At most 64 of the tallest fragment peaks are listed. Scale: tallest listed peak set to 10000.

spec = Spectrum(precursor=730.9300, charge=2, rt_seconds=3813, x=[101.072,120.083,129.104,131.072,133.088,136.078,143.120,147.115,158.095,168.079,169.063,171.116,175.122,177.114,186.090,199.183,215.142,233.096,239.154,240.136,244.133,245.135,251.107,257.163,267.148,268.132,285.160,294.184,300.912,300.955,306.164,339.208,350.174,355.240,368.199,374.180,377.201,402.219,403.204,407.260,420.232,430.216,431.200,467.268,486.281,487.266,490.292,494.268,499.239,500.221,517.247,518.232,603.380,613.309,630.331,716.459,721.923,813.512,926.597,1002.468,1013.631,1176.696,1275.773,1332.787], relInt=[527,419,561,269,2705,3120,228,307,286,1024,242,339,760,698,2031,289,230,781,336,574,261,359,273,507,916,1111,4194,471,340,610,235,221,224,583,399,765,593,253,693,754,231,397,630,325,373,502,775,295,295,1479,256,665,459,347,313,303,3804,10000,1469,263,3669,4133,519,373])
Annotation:
mz,ion
175.122,y1+
306.164,y2+
377.201,y3+
490.292,y4+
716.459,y6+
813.512,y7+
407.260,y7++
926.597,y8+
1013.631,y9+
1176.696,y10+
1275.773,y11+
1332.787,y12+
186.090,b2+
285.160,b3+
168.079,b2-H2O+
169.063,b2-NH3+
267.148,b3-H2O+
268.132,b3-NH3+
430.216,b4-H2O+
431.200,b4-NH3+
517.247,b5-H2O+
518.232,b5-NH3+
630.331,b6-H2O+
101.072,a1+
158.095,a2+
257.163,a3+
721.923,prec-H2O++
233.096,YS-H2O internal
251.107,YS internal
350.174,VYS internal
136.078,imm(Y)
Top hit: QGVYSLPLILAMR (secure)
Mods: none; Formula: C67H113N17O17S; Theoretical neutral mass: 1459.8221 Da; Mass error: +16.0 ppm; Matched intensity: 73%; Backbone bonds with an ion: 11 of 12; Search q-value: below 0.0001; Order taken from the database: none

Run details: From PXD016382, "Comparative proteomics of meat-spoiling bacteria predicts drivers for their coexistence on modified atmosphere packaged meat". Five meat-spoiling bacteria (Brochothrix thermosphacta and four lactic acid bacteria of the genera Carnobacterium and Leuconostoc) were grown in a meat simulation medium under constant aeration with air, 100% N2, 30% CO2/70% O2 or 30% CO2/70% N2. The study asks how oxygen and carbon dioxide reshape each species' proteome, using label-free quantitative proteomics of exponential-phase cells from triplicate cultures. The proteins underwent trypsin digestion. Fragment spectra were generated by HCD and measured on Q Exactive HF-X.